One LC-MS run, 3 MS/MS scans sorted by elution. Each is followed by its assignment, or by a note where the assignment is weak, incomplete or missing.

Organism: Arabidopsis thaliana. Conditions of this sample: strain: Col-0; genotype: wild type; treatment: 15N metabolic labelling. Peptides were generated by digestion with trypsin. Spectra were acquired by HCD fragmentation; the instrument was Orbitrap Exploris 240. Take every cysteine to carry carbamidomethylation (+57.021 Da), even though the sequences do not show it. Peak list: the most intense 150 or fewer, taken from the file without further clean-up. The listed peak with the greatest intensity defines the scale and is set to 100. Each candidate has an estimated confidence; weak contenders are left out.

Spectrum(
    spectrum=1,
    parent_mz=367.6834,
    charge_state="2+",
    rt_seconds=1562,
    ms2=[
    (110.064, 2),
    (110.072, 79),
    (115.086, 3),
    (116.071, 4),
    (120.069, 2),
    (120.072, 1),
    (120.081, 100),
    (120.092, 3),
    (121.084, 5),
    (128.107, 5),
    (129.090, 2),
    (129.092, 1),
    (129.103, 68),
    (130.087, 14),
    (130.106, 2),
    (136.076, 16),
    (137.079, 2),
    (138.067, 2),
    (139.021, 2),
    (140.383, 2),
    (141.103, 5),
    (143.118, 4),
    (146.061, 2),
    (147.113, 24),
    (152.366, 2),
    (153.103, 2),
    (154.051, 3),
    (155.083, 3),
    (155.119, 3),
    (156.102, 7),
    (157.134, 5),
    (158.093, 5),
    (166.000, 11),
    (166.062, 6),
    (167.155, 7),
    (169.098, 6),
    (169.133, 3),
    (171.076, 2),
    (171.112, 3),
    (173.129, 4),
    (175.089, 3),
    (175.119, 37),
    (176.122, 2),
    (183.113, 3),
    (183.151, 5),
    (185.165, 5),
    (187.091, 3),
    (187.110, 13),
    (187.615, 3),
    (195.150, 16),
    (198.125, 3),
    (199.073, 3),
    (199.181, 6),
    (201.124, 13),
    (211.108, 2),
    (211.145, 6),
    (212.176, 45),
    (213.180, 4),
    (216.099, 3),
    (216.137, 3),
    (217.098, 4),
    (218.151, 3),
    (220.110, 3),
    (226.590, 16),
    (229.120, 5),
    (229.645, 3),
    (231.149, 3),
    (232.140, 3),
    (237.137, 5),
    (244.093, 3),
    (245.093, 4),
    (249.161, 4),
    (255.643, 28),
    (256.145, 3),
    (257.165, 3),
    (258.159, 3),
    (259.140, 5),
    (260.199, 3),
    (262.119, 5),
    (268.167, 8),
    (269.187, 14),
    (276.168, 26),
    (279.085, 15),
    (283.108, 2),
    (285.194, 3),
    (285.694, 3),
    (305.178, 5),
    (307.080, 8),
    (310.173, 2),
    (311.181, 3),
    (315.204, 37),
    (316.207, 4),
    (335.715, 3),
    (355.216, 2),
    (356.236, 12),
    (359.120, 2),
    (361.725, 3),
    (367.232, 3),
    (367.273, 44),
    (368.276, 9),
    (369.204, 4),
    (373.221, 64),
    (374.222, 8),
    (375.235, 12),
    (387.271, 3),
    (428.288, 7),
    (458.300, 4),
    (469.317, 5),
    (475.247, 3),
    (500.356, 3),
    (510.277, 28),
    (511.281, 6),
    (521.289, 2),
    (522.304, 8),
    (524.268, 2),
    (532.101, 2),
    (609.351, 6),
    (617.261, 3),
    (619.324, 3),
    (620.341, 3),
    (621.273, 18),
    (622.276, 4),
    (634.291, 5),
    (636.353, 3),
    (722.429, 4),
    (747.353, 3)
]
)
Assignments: no assignments
First choice: no confident match

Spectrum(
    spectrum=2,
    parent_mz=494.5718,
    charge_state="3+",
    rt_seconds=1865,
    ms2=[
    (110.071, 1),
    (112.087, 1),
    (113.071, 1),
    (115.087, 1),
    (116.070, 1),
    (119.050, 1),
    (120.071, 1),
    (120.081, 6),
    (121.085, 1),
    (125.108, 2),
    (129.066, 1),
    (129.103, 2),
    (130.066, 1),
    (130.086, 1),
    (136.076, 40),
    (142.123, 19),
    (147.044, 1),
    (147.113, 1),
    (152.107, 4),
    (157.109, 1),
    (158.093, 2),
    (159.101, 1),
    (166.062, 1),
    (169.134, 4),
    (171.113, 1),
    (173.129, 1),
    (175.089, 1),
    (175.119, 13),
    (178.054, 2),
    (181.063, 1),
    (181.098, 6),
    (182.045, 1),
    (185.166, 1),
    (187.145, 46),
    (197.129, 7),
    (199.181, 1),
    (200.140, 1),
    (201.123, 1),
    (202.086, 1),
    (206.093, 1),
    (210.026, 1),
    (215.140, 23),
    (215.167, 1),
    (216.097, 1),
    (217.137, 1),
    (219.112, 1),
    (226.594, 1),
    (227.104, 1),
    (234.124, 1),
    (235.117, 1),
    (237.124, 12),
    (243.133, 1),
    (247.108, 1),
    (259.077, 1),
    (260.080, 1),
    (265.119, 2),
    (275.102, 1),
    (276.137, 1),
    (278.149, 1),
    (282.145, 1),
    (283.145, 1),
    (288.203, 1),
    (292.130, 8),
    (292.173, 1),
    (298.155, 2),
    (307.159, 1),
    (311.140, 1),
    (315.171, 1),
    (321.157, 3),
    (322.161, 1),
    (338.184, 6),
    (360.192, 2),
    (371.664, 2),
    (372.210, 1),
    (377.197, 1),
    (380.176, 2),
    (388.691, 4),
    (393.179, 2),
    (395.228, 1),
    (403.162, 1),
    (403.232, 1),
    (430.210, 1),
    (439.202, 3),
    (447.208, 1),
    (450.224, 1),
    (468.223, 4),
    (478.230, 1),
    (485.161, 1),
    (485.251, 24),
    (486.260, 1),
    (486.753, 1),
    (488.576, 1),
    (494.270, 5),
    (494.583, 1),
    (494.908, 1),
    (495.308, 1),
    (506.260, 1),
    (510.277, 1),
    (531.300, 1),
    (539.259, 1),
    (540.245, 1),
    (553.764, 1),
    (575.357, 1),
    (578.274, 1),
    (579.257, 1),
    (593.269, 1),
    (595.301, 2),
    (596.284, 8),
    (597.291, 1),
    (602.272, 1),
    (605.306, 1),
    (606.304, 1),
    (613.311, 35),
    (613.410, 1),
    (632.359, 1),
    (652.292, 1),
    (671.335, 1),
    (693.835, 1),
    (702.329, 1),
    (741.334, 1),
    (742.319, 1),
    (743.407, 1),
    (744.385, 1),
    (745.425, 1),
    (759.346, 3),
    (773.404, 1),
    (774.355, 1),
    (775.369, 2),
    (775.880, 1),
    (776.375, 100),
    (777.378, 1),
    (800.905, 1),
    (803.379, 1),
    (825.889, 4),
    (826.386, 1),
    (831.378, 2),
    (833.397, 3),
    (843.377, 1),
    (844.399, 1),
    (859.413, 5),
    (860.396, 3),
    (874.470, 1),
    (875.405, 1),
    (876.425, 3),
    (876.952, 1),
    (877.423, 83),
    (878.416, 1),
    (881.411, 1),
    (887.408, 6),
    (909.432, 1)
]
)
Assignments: no assignments
First choice: no peptide assigned

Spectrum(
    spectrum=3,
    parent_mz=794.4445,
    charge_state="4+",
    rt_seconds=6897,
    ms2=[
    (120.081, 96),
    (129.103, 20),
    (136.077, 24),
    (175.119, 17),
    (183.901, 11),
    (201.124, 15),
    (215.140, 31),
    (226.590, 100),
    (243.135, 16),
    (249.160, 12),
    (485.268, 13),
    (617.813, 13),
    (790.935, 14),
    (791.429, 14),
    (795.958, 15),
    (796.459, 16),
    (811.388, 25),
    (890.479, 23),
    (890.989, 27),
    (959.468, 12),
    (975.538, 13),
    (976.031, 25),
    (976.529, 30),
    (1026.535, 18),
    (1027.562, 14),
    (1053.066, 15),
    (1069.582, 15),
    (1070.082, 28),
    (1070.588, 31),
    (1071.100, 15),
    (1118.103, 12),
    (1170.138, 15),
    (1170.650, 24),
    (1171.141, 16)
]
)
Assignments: no assignments
First choice: no peptide assigned